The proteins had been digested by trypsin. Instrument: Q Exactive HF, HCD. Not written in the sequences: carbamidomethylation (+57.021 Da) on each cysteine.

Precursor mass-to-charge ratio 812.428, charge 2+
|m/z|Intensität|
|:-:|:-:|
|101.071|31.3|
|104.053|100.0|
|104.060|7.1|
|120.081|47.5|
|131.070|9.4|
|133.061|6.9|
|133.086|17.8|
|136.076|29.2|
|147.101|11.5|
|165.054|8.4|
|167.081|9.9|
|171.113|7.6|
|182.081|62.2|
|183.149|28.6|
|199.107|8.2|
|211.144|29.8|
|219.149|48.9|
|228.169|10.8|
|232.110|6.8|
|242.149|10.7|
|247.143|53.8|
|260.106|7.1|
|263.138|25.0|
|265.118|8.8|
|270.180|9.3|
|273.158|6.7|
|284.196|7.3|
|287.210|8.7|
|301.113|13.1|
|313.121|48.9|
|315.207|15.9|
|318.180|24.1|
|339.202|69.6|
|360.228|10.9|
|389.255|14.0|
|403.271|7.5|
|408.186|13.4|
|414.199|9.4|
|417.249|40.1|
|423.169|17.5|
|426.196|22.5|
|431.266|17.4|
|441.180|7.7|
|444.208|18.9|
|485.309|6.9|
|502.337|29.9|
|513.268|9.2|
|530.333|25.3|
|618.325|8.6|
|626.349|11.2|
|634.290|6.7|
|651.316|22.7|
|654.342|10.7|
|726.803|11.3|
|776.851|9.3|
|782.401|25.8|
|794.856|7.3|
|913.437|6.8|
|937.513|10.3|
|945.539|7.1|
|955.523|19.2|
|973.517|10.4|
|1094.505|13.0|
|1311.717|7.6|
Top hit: FVLGLPTGSTPLQMY
How sure: 99%
Lower-ranked matches: nothing close
Modified residues: none
Molecular formula: C76H118N16O21S
Calculated mass: 1622.8378 Da
Intensity explained: 67%
Backbone bonds with an ion: 8 of 14
Termini: one end was not made by the enzyme
Identified fragments: immonium Q at 101.071 | immonium M at 104.053 | immonium F at 120.081 | immonium Y at 136.076 | internal LG at 171.113 | y1 at 182.081 | internal LP-28 at 183.149 | internal PT at 199.107 | internal LP at 211.144 | a2 at 219.149 | internal QM-28 at 232.110 | internal LQ at 242.149 | b2 at 247.143 | internal QM at 260.106 | internal VLG at 270.180 | internal LGL at 284.196 | y2 at 313.121 | internal PLQ at 339.202 | b3 at 360.228 | a4 at 389.255 | b4 at 417.249 | y3-18 at 423.169 | y3 at 441.180 | internal PTGST at 444.208 | a5 at 502.337 | b5 at 530.333 | y5-17 at 634.290 | y5 at 651.316 | b10-18 at 955.523 | b13 at 1311.717